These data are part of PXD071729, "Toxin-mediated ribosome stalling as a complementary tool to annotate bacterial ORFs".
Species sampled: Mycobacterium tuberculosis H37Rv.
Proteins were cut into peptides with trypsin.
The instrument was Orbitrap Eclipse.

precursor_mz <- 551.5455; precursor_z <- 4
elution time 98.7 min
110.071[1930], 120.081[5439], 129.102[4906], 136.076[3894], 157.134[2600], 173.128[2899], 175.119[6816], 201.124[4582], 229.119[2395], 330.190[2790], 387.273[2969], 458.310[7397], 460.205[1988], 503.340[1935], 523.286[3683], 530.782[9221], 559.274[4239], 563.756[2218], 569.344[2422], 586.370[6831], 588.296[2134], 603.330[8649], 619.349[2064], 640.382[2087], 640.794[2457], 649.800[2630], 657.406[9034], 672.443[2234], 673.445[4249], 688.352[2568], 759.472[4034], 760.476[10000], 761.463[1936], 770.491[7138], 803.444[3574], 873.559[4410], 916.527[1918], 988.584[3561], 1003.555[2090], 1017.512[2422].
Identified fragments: 175.12 (y1), 387.27 (y3), 458.31 (y4), 586.37 (y5), 657.41 (y6), 770.49 (y7), 460.21 (b4), 559.27 (b5), 569.34 (y5-NH3), 640.38 (y6-NH3)
Likeliest peptide: KTDDVAGDGTTTATVLAQALVR
Estimated probability: 0.90
Intensity explained: 32%
Cleavages seen: 8 of 21
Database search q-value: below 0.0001
Protein match: Chaperonin GroEL 2 (groEL2, P9WPE7)
Location: 79-100
Protein's organism: Mycobacterium tuberculosis
Stretches of unproven order: K1-D4, A6-V15, L20-V21